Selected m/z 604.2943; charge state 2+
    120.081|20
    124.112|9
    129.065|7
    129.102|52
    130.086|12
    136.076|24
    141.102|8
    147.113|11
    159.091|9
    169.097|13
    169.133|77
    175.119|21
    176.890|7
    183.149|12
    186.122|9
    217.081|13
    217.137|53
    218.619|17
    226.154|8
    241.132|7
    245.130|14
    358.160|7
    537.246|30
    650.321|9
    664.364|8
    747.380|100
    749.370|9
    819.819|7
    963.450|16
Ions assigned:
y1 +R	175.12
y5	537.25
y6 +I	650.32
y7 +P	747.38
y9 +TD	963.45
b2 +IM	245.13
a2	217.14
internal TD	217.08
Best candidate: IMTDPISGMSR, high, 99%
PTMs: none
Cleavages seen: 5 of 10
Observed mass: 1206.574 Da
Order not shown by the fragments: I1-M2, T3-D4, S7-S10

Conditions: Trypsin shaving of 1e9 conidia for 5 min at 37 C, filtered, acidified, dried; nanoLC (C18, 90 min gradient) on Q Exactive HF, Top15 DDA, positive mode. Sample conditions: material: conidial surface peptides (trypsin shaving); medium: potato dextrose agar. The protease used was trypsin. For these measurements the instrument was Q Exactive HF.